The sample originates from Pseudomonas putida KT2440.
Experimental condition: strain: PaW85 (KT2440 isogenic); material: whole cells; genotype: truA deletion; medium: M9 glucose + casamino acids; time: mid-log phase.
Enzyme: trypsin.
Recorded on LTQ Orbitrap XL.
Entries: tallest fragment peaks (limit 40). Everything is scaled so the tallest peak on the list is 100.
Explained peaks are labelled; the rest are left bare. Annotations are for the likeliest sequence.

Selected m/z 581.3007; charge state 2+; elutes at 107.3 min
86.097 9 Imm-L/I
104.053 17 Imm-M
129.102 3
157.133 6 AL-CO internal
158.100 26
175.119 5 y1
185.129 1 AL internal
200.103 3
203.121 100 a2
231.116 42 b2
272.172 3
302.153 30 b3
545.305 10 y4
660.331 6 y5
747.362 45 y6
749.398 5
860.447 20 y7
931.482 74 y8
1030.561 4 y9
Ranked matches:
* MVALSDEQLR [secure]
Backbone bonds with an ion: 7 of 9
Protein: Protein translocase subunit SecA (secA, Q88N69)
Position in protein: 35-44
Taxon: Pseudomonas putida